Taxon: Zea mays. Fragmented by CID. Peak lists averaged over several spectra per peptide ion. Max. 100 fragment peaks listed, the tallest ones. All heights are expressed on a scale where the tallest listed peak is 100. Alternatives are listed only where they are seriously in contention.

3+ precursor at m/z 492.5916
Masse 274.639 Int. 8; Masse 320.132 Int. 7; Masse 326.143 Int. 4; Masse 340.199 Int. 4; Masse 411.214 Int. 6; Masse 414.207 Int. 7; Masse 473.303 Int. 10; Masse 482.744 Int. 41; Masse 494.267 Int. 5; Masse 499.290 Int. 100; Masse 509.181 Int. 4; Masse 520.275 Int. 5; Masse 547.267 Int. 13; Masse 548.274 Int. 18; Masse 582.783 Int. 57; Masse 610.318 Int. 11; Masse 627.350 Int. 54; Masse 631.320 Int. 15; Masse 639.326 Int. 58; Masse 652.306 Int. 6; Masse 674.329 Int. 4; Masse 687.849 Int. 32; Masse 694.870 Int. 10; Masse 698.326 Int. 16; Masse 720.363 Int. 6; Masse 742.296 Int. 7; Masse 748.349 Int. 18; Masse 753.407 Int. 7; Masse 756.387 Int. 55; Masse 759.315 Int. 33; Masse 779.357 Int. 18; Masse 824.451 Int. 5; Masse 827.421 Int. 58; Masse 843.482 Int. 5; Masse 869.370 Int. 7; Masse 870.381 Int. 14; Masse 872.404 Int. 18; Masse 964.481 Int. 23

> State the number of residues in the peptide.
The peptide has 13 residues.

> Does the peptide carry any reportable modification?
No.

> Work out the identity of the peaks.
ion	m/z
y4	499.29
y5	627.35
y6	756.39
y7	827.42
y8	964.48
y8++	482.74
y9++	547.27
y10++	582.78
y11++	639.33
y12++	687.85
b7	720.36
y5-NH3	610.32
b6-H2O	631.32
internal PLAE	411.21
internal PLAEH	548.27

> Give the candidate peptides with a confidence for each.
1) TPLAEHAEQPNIR (secure, 99%)

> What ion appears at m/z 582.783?
m/z 582.783 represents y10++, namely the last 10 residues (AEHAEQPNIR), charge 2+.

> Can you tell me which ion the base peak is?
The peak at m/z 499.290 is assigned to y4, which represents the last 4 residues (PNIR), charge 1+.